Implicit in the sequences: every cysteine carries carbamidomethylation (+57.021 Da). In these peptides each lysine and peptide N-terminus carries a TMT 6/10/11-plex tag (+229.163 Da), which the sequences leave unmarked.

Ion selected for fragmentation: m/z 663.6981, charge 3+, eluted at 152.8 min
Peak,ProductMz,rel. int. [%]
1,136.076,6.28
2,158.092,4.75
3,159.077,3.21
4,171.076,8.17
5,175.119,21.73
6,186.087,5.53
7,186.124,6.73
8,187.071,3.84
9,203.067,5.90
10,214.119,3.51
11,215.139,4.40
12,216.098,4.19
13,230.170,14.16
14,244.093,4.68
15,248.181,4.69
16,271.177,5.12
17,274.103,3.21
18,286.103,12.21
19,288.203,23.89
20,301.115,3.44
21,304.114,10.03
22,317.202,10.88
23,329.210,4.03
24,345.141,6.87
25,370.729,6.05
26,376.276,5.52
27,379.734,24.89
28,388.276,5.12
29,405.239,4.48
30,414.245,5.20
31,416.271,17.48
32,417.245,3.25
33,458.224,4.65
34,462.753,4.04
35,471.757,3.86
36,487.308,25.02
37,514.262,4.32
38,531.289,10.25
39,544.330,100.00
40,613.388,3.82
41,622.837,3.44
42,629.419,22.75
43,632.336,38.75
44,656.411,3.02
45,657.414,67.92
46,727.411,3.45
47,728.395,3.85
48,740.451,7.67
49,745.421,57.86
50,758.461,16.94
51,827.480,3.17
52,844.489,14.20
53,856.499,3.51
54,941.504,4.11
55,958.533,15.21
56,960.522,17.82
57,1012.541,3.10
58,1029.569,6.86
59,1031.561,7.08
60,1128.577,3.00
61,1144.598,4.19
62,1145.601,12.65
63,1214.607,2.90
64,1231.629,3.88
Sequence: SVAGITSDANVLTNELR
How sure: 0.99
PTMs: only the fixed ones
Molecular formula: C81[13C]4H146N23[15N]O30
Mass error: -0.8 ppm
Backbone bonds with an ion: 16 of 16
Source protein: Proteasome subunit alpha type-4 (PSMA4, P25789)
Protein's organism: Homo sapiens
Observed mass: 1988.072 Da
Order not fixed by the main ion series: none
Assignments: y1+ 175.12; y2+ 288.20; y3+ 417.25; y4+ 531.29; y5+ 632.34; y6+ 745.42; y7+ 844.49; y8+ 958.53; y9+ 1029.57; y10+ 1144.60; y11+ 1231.63; b1+ 317.20; b2+ 416.27; b3+ 487.31; b4+ 544.33; b5+ 657.41; b6+ 758.46; b8+ 960.52; b9+ 1031.56; b10+ 1145.60; y1-NH3+ 158.09; y2-NH3+ 271.18; y4-NH3+ 514.26; y6-H2O+ 727.41; y6-NH3+ 728.40; y8-NH3+ 941.50; y9-NH3+ 1012.54; y11-NH3+ 1214.61; b6-H2O+ 740.45; b7-H2O+ 827.48; b10-NH3+ 1128.58; a2+ 388.28; a5+ 629.42; internal DA-CO 159.08; internal AN 186.09; internal NV-CO 186.12; internal DA 187.07; internal SD 203.07; internal NV 214.12; internal IT 215.14; internal TN 216.10; internal NE 244.09; internal SDA 274.10; internal TSD-H2O 286.10; internal DAN 301.12; internal TSD 304.11; internal TNE 345.14; internal LTNE 458.22; intact tag 230.17

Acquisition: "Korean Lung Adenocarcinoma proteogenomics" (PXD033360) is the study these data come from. Sample organism: Homo sapiens. Sample conditions: material: lung tissue; clinical group: never-smoker lung adenocarcinoma without EGFR or ALK alteration; extract: tryptic peptides, high-pH reversed-phase fraction, global proteome; fraction: 10. The peptides result from digestion with trypsin. Instrument: Q Exactive; fragmentation: HCD.